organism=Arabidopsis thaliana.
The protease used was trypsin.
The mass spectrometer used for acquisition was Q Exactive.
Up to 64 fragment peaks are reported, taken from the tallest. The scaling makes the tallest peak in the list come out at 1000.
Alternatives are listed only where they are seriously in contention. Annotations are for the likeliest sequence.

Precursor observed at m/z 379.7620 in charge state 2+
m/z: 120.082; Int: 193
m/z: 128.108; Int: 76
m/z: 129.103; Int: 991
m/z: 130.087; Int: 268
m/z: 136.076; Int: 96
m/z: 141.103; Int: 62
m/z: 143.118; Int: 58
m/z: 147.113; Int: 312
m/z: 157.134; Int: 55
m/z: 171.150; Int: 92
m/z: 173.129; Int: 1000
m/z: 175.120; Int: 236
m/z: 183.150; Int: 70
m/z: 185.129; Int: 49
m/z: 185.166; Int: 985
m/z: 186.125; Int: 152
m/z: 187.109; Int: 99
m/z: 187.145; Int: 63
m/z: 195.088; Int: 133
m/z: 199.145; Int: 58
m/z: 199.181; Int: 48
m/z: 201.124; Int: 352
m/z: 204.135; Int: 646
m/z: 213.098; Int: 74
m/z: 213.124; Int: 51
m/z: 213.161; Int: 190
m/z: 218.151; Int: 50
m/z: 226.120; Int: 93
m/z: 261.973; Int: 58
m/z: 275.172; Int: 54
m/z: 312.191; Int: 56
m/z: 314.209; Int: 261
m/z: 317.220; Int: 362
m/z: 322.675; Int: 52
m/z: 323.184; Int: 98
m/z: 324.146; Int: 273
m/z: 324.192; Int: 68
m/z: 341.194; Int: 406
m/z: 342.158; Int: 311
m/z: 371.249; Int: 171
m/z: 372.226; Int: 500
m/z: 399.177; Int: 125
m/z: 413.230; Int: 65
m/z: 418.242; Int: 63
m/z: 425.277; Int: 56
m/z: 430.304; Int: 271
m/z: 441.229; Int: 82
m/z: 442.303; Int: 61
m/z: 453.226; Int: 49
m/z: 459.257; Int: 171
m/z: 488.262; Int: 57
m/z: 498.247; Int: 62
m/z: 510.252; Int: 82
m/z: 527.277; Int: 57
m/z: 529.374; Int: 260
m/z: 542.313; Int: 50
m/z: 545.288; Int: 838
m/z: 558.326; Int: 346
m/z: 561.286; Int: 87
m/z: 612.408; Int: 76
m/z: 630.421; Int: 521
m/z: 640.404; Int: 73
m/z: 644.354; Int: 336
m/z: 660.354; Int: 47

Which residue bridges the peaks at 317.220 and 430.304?
Here the gap is 113.084, a match for leucine or isoleucine (L/I) with its residue mass of 113.084.

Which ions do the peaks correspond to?
y(1) +K = 147.113, y(2) +G = 204.135, y(3) +L = 317.220, y(4) +L = 430.304, y(5) +V = 529.374, y(6) +T = 630.421, b(4) = 442.303, b(6) +LG = 612.408, y(1)-H2O = 129.103, y(1)-NH3 = 130.087, y(2)-H2O = 186.125, y(2)-NH3 = 187.109, b(2)-NH3 = 213.124, b(3)-NH3 = 312.191, b(4)-NH3 = 425.277, precursor-NH3^2+ = 371.249, internal-TVL = 314.209

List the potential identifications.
{"KTVLLGK": 0.99}

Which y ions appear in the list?
y1, y2, y3, y4, y5 and y6.

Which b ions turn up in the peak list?
b4 and b6.

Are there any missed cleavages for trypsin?
The sequence shows 1: after K1.

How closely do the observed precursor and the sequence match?
The m/z calculates to 379.7604, so the error is +4.3 ppm.